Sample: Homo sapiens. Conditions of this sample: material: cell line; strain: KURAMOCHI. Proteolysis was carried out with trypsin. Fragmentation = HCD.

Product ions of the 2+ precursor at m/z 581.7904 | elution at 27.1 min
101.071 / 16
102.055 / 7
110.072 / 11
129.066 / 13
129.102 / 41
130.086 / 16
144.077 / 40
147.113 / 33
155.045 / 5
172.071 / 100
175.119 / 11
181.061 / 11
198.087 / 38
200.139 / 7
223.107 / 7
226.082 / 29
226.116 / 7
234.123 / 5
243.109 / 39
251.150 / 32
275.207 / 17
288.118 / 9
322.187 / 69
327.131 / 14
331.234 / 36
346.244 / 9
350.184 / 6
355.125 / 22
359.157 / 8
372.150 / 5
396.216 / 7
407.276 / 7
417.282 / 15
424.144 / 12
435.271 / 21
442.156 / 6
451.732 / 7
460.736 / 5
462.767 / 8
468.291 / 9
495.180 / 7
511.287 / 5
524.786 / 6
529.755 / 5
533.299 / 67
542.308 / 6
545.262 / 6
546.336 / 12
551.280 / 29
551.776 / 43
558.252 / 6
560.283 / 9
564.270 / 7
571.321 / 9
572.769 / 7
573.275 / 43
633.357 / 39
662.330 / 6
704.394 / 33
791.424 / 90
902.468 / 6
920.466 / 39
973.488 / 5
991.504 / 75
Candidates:
1) [Carbamyl]-QAESASEAAKK (confidence 99%)
Chemical formula: C46H79N15O20; Error: +3.2 ppm; Intensity explained: 58%
Assignments:
101.071 / 16 (immonium Q)
102.055 / 7 (immonium E)
110.072 / 11 (?)
129.066 / 13 (?)
129.102 / 41 (y1-H2O)
130.086 / 16 (y1-NH3)
144.077 / 40 (a1)
147.113 / 33 (y1)
155.045 / 5 (?)
172.071 / 100 (b1)
175.119 / 11 (?)
181.061 / 11 (?)
198.087 / 38 (?)
200.139 / 7 (internal AK)
223.107 / 7 (?)
226.082 / 29 (b2-NH3)
226.116 / 7 (?)
234.123 / 5 (?)
243.109 / 39 (b2)
251.150 / 32 (?)
275.207 / 17 (y2)
288.118 / 9 (internal AES)
322.187 / 69 (?)
327.131 / 14 (?)
331.234 / 36 (?)
346.244 / 9 (y3)
350.184 / 6 (?)
355.125 / 22 (b3-NH3)
359.157 / 8 (internal AESA)
372.150 / 5 (b3)
396.216 / 7 (y8^2+)
407.276 / 7 (?)
417.282 / 15 (y4)
424.144 / 12 (?)
435.271 / 21 (?)
442.156 / 6 (b4-NH3)
451.732 / 7 (y9-H2O^2+)
460.736 / 5 (y9^2+)
462.767 / 8 (?)
468.291 / 9 (?)
495.180 / 7 (?)
511.287 / 5 (?)
524.786 / 6 (?)
529.755 / 5 (?)
533.299 / 67 (?)
542.308 / 6 (?)
545.262 / 6 (?)
546.336 / 12 (?)
551.280 / 29 (?)
551.776 / 43 (?)
558.252 / 6 (?)
560.283 / 9 (?)
564.270 / 7 (?)
571.321 / 9 (?)
572.769 / 7 (?)
573.275 / 43 (precursor-NH3^2+)
633.357 / 39 (y6)
662.330 / 6 (?)
704.394 / 33 (y7)
791.424 / 90 (y8)
902.468 / 6 (?)
920.466 / 39 (y9)
973.488 / 5 (y10-H2O)
991.504 / 75 (y10)